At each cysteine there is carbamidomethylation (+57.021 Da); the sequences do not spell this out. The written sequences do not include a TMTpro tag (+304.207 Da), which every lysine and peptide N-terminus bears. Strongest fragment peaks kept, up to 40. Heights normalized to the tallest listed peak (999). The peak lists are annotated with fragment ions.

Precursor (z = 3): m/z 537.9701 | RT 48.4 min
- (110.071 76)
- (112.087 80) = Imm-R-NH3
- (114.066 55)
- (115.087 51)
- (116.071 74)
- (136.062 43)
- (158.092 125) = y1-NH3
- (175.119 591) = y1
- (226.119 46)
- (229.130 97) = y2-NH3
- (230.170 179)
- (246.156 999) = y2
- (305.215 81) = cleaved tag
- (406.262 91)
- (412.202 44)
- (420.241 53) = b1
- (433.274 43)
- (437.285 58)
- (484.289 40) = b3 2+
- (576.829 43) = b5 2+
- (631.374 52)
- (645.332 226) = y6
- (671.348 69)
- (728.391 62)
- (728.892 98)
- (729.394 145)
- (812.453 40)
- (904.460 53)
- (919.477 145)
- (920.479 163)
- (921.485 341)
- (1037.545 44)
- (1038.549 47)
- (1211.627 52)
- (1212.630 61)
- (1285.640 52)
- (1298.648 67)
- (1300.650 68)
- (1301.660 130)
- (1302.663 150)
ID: DKDGQVDAR (99%)
Elemental formula: C55[13C]14H116N16[15N]4O23
Monoisotopic mass: 1610.8873 Da
Mass error: +0.7 ppm
Intensity explained: 47%
Bonds covered: 5 of 8
Measured neutral mass: 1610.888 Da
Residues whose order the peaks leave open: K2-D3, G4-Q5, V6-D7

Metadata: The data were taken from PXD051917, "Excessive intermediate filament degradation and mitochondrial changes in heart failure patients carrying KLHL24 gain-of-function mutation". The sample material stems from Homo sapiens. The study asks how a gain-of-function mutation in the ubiquitin ligase adaptor KLHL24 causes heart failure. It compares patient-derived induced pluripotent stem cell cardiomyocytes carrying the mutation with gene-repaired isogenic controls by TMT proteomics, and patient left ventricle tissue with control tissue by label-free proteomics. Cleavage enzyme: trypsin. Note that the data were acquired on Orbitrap Exploris 480 with HCD fragmentation.